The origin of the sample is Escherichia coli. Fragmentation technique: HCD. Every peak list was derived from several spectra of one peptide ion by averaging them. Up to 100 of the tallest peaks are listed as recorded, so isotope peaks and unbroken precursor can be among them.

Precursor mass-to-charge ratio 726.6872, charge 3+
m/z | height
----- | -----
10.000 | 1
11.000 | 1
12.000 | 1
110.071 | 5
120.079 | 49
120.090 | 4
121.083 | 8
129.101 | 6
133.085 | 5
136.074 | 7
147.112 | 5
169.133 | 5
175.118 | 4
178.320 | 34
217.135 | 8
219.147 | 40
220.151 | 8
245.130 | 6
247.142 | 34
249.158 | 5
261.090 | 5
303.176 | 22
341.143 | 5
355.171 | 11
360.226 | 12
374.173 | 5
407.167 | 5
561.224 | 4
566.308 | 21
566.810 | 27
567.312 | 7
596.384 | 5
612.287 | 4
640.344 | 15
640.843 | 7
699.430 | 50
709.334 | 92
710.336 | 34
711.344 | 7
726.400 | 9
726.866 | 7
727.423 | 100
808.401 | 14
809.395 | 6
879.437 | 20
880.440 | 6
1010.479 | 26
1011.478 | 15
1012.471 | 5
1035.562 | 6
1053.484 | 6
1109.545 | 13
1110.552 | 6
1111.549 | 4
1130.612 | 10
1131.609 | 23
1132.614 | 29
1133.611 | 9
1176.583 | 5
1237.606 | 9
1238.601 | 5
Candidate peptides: {"FVLMEYGTGAVMAVPGHDQR": 0.99}
Modifications: none; Elemental formula: C96H148N26O28S2; Explained intensity: 55%; Bond coverage: 11 of 19; Source protein: Leucine--tRNA ligase (leuS, P07813); Protein positions: 325-344; Residues whose order the peaks leave open: F1-V2, M4-T8, G9-A10, G16-D18
Assignments:
110.071 → Imm-H
120.079 → Imm-F
121.083 → Imm-F isotope
136.074 → Imm-Y
175.118 → y1
217.135 → int(LM-CO)
219.147 → a2
220.151 → a2 isotope
245.130 → int(LM)
247.142 → b2
261.090 → int(ME)
303.176 → y2
355.171 → y6++
360.226 → b3
374.173 → int(LME)
407.167 → int(PGHD)
612.287 → y5
709.334 → y6
710.336 → y6 isotope
711.344 → y6 2nd isotope
808.401 → y7
809.395 → y7 isotope
879.437 → y8
880.440 → y8 isotope
1010.479 → y9
1011.478 → y9 isotope
1012.471 → y9 2nd isotope
1109.545 → y10
1110.552 → y10 isotope
1111.549 → y10 2nd isotope
1237.606 → y12
1238.601 → y12 isotope